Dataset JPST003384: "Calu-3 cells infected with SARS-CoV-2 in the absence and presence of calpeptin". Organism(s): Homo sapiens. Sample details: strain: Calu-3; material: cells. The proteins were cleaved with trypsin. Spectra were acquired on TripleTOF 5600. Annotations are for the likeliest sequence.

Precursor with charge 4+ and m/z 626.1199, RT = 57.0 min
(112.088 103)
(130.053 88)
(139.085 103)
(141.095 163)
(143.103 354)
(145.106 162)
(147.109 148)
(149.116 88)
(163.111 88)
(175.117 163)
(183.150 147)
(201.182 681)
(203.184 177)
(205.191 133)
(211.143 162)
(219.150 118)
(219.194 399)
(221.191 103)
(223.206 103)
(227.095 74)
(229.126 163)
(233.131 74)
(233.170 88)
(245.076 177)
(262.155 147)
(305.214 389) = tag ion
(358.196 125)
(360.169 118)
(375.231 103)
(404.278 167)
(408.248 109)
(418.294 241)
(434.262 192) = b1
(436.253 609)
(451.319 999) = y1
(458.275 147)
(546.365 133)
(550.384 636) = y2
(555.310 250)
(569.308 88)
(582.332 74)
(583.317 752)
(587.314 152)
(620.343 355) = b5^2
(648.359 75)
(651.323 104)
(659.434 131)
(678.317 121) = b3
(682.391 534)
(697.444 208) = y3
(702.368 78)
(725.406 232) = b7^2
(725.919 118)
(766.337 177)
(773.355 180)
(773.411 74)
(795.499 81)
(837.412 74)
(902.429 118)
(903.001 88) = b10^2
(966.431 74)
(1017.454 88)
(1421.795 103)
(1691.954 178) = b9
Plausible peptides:
  [iTRAQ8plex]-EEDK[iTRAQ8plex]EPLIELFVK[iTRAQ8plex], probability 0.99
Modified residues: an iTRAQ 8-plex tag on the N-terminus, an iTRAQ 8-plex tag on K4 and an iTRAQ 8-plex tag on K13
Theoretical neutral mass: 2500.4557 Da
Share of listed intensity explained: 27%
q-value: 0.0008
Protein's organism: Homo sapiens
Stretches of unproven order: E2-D3, K4-E5, P6-L7, I8-E9